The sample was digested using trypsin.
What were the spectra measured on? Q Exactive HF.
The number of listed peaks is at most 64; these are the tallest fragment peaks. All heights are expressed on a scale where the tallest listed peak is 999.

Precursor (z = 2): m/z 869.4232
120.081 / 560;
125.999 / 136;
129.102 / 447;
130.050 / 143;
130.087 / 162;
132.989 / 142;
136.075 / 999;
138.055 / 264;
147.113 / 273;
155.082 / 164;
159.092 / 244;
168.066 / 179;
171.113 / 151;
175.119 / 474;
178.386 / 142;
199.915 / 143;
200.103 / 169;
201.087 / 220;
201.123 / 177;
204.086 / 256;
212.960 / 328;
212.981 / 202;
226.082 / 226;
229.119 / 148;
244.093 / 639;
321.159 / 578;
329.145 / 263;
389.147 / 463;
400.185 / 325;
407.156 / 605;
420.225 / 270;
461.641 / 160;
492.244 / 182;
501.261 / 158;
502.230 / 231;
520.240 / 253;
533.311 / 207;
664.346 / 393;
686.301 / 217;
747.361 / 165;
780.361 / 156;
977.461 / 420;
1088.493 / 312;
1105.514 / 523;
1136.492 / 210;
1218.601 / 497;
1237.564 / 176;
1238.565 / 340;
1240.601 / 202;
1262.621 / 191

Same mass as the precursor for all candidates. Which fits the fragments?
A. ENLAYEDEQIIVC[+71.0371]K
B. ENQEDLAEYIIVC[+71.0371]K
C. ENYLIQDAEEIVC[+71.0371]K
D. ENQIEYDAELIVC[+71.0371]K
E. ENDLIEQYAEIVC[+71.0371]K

C, peptide ENYLIQDAEEIVC[+71.0371]K. b and y ions matched to peaks: 5 for A, 5 for B, 10 for C, 5 for D and 5 for E.

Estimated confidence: confident
Marked peaks: 129.102 -> y1-H2O | 130.087 -> y1-NH3 | 136.075 -> Y immonium | 147.113 -> y1 | 201.087 -> AE internal | 226.082 -> b2-H2O | 244.093 -> b2 | 321.159 -> y2 | 389.147 -> b3-H2O | 407.156 -> b3 | 420.225 -> y3 | 492.244 -> a4 | 502.230 -> b4-H2O | 520.240 -> b4 | 533.311 -> y4 | 977.461 -> y8 | 1088.493 -> y9-NH3 | 1105.514 -> y9 | 1218.601 -> y10